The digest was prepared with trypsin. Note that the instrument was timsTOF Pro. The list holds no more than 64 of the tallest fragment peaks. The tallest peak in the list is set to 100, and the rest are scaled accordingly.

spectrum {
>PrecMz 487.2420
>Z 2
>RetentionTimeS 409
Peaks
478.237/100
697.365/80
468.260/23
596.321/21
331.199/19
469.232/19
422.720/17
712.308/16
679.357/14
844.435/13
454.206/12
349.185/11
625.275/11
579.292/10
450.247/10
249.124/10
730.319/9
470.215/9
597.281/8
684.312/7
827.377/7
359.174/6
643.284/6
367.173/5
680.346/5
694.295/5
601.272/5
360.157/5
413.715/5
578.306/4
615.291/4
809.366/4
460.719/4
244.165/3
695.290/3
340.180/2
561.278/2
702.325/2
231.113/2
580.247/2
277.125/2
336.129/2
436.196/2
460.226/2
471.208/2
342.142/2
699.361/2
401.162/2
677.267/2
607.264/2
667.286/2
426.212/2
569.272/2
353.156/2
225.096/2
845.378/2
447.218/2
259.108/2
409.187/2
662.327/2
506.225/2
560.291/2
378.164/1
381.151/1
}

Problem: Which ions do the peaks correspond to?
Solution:
244.165: y2
331.199: y3
468.260: y4
596.321: y5
697.365: y6
349.185: y6++
844.435: y7
422.720: y7++
378.164: b3
506.225: b4
643.284: b5
730.319: b6
827.377: b7
450.247: y4-H2O
578.306: y5-H2O
579.292: y5-NH3
679.357: y6-H2O
680.346: y6-NH3
340.180: y6-H2O++
413.715: y7-H2O++
259.108: b2-H2O
360.157: b3-H2O
625.275: b5-H2O
712.308: b6-H2O
809.366: b7-H2O
249.124: a2
615.291: a5
702.325: a6
478.237: precursor-H2O++
353.156: internal-QHS
367.173: internal-TQH
454.206: internal-TQHS

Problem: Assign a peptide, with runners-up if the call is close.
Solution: EFTQHSPK [near certain]

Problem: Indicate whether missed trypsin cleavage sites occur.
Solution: None.